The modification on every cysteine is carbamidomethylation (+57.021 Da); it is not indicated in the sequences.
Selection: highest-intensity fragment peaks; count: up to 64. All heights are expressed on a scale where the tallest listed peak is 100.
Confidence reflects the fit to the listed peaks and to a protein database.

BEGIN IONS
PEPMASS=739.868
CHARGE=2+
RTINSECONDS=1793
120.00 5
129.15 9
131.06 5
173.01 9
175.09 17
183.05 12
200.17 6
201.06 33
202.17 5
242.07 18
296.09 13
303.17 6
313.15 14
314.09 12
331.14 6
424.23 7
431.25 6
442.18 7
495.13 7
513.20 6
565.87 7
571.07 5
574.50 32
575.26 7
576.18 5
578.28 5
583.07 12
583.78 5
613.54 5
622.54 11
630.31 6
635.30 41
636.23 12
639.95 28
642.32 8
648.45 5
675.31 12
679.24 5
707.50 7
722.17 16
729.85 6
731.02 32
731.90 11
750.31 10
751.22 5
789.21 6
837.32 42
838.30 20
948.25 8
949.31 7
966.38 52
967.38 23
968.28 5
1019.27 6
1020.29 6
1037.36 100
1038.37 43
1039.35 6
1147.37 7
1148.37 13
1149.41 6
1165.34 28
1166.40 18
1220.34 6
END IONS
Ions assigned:
175.09 → y1 +R
303.17 → y2 +K
431.25 → y3 +Q
578.28 → y4 +F
635.30 → y5 +G
750.31 → y6 +D
837.32 → y7 +S
966.38 → y8 +E
1037.36 → y9 +A
1165.34 → y10 +Q
583.07 → y10 2+
639.95 → y11 2+ +L
675.31 → y12 2+ +A
201.06 → b2 +EA
314.09 → b3 +L
442.18 → b4 +Q
513.20 → b5 +A
642.32 → b6 +E
183.05 → b2-H2O
296.09 → b3-H2O
424.23 → b4-H2O
495.13 → b5-H2O
173.01 → a2
1148.37 → y10-NH3 or a11
731.02 → prec-H2O 2+
120.00 → Imm-F
636.23 → y5 M+1
751.22 → y6 M+1
838.30 → y7 M+1
967.38 → y8 M+1
1038.37 → y9 M+1
1166.40 → y10 M+1
Sequence: EALQAESDGFQKR
Reliability: 99%
PTMs: none | Theoretical neutral mass: 1477.7161 Da | Explained intensity: 71% | Backbone bonds with an ion: 12 of 12 | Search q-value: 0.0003 | Protein match: Uncharacterized protein (A0A913WWE5) | Protein positions: 2501-2513 | Taxon: Exaiptasia diaphana | Residues the ladder does not order: none

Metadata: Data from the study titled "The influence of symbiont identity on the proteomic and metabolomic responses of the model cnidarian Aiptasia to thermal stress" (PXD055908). The sample originates from Exaiptasia diaphana. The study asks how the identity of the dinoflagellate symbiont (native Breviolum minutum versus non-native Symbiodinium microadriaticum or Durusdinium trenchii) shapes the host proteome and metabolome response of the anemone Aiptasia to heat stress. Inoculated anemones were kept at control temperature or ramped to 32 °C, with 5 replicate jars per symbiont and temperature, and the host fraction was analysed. Sample details: material: host tissue fraction (symbionts removed). Proteins were subjected to digestion with trypsin. Instrument: Orbitrap Fusion Lumos (fragmentation by HCD). Fragment m/z values are accurate only to about 0.5.